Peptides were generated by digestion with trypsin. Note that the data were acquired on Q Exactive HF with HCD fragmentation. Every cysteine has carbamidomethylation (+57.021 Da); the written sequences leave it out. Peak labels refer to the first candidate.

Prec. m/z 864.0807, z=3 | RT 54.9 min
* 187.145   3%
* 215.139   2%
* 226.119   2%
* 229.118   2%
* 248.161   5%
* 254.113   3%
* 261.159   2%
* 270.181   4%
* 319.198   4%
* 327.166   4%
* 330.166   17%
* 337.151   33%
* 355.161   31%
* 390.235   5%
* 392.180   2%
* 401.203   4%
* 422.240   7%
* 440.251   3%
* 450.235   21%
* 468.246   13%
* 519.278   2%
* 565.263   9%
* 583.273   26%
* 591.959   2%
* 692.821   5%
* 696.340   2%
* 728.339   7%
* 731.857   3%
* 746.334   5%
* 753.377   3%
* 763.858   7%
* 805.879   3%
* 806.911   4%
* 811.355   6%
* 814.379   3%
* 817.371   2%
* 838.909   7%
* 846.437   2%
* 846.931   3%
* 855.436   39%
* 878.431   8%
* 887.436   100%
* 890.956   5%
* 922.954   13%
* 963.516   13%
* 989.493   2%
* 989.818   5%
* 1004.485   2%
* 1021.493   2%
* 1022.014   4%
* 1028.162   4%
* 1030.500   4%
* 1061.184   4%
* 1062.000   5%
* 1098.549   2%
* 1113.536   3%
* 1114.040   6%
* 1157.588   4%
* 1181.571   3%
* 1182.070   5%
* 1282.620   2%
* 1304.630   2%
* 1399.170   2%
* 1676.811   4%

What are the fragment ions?
ion	m/z
y2 +TK	248.161
y3 +A	319.198
y4 +A	390.235
y5 +E	519.278
y7 +SF	753.377
y9 +PL	963.516
y11 +GH	1157.588
y12 +M(ox)	1304.630
y15 +PFQ	1676.811
y15²⁺	838.909
y16²⁺ +P	887.436
y17²⁺ +A	922.954
y18²⁺ +Y	1004.485
y19²⁺ +D	1062.000
b3 +(pyro)-QAA	254.113
b4 +T	355.161
b5 +L	468.246
b6 +D	583.273
b7 +Y	746.334
b8 +A	817.371
y15-CH4SO²⁺	806.911
y16-CH4SO²⁺	855.436
y16-H2O²⁺	878.431
y17-CH4SO²⁺	890.956
b4-H2O	337.151
b5-H2O	450.235
b6-H2O	565.263
a3	226.119
a4	327.166
a5	440.251
internal-TL-CO	187.145
internal-TL	215.139
internal-LD	229.118
internal-TLD	330.166
internal-LDY	392.180
internal-ATLD	401.203

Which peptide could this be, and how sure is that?
(pyro)-QAATLDYAPPFQM(ox)GHPLSFEAATK (prob. 0.99)

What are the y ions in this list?
y2, y3, y4, y5, y7, y9, y11, y12, y15, y16, y17, y18 and y19.

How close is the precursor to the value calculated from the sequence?
We calculate m/z 864.0809, so the error is -0.3 ppm.

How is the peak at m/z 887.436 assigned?
m/z 887.436 corresponds to y16²⁺, i.e. the last 16 residues (PPFQMGHPLSFEAATK), charge 2+.